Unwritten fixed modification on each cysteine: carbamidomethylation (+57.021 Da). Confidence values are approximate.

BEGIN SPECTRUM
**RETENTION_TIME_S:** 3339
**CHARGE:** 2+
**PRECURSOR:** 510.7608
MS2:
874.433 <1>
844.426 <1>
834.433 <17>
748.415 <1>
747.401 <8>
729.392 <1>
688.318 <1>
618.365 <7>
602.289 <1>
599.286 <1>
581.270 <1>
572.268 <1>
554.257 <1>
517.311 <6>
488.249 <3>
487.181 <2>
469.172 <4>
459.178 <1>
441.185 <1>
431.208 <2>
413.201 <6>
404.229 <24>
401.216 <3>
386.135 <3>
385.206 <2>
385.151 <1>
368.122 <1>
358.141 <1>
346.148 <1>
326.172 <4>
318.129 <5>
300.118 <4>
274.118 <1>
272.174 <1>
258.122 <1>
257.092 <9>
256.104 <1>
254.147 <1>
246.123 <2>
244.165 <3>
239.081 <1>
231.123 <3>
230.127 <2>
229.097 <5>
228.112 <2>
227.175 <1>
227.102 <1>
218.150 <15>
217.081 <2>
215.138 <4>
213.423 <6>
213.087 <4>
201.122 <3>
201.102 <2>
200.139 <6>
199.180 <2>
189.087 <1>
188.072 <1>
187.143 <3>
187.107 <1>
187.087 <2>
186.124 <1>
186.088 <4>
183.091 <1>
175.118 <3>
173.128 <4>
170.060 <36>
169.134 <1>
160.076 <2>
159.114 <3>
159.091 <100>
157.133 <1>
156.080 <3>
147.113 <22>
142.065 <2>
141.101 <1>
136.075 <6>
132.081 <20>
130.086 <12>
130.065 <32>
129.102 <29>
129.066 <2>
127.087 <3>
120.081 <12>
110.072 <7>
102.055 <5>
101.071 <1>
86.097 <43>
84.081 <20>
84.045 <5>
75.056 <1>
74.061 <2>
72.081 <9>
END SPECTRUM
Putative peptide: WSETIWAK - 0.99
PTMs: none | Molecular formula: C49H69N11O13 | Theoretical neutral mass: 1019.5076 Da | Share of listed intensity explained: 59% | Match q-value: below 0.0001 | Neutral mass: 1019.507 Da
Annotation:
mz,ion
147.113,y1
218.150,y2
404.229,y3
517.311,y4
618.365,y5
747.401,y6
834.433,y7
274.118,b2
129.102,y1-H2O
130.086,y1-NH3
200.139,y2-H2O
201.122,y2-NH3
729.392,y6-H2O
256.104,b2-H2O
385.151,b3-H2O
599.286,b5-H2O
246.123,a2
187.143,TI-CO internal
189.087,SE-CO internal
215.138,TI internal
217.081,SE internal
230.127,WA-CO internal
258.122,WA internal
300.118,SET-H2O internal
318.129,SET internal
401.216,TIW internal
74.061,T immonium
84.045,E-H2O immonium
84.081,K-NH3 immonium
86.097,L/I immonium
102.055,E immonium
159.091,W immonium

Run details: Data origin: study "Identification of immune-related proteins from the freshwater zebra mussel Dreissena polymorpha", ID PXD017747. The sample is from Dreissena polymorpha. The proteins had been digested by trypsin. The instrument was Q Exactive HF.